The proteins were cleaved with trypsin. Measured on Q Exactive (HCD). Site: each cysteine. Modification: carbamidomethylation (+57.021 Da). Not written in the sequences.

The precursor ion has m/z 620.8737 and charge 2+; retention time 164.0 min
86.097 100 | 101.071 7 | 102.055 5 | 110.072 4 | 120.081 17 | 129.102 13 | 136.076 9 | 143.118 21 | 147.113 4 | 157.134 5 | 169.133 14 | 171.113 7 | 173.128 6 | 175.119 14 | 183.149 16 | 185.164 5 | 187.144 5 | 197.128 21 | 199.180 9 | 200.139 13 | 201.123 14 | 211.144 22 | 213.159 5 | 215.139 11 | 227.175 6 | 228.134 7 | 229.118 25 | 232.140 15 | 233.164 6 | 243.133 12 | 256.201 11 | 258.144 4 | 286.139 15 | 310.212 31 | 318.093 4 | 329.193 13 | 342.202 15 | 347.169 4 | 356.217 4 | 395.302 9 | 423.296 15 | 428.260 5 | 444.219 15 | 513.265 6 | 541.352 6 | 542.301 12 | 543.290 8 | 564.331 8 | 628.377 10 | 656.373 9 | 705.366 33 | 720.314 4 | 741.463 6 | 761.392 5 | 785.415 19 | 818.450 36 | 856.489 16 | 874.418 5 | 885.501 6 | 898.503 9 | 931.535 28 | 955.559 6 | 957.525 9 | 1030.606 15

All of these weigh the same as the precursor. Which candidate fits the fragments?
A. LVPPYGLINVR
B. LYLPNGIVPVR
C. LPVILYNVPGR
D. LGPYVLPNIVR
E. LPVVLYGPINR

LPVILYNVPGR, option C. b and y ion matches: 5 for A, 2 for B, 13 for C, 3 for D and 6 for E.

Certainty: almost certain, 99%
Assigned peaks: {"immonium L/I": 86.097, "immonium Y": 136.076, "PV-CO internal": 169.133, "y1": 175.119, "a2": 183.149, "VI-CO internal": 185.164, "PV internal": 197.128, "IL-CO internal": 199.180, "b2": 211.144, "VI internal": 213.159, "IL internal": 227.175, "y2": 232.140, "b3": 310.212, "y3": 329.193, "a4": 395.302, "b4": 423.296, "y4": 428.260, "y5": 542.301, "y10++": 564.331, "y6": 705.366, "y7": 818.450, "y8": 931.535, "y9": 1030.606}